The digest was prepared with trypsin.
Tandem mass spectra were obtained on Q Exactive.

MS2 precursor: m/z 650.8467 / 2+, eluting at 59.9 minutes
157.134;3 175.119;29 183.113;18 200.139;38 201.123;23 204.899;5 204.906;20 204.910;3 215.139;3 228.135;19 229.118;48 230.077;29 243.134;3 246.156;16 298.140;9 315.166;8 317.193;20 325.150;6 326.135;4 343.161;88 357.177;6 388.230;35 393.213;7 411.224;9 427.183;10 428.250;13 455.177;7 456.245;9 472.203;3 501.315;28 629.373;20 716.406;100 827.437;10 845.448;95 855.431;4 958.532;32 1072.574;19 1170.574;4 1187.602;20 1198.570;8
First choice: IDNLESQLAAAR
Chance of being right: 99%
Calculated mass: 1299.6783 Da; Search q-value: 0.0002; Neutral mass: 1299.679 Da; Order taken from the database: none
Fragment annotation: 175.12 -> y1, 246.16 -> y2, 317.19 -> y3, 388.23 -> y4, 501.32 -> y5, 629.37 -> y6, 716.41 -> y7, 845.45 -> y8, 958.53 -> y9, 1072.57 -> y10, 1187.60 -> y11, 229.12 -> b2, 343.16 -> b3, 456.25 -> b4, 827.44 -> y8-18, 1170.57 -> y11-17, 325.15 -> b3-18, 326.14 -> b3-17, 201.12 -> a2, 315.17 -> a3, 428.25 -> a4, 200.14 -> internal NL-28, 215.14 -> internal LE-28, 228.14 -> internal NL, 230.08 -> internal DN, 243.13 -> internal LE, 357.18 -> internal NLE, 472.20 -> internal DNLE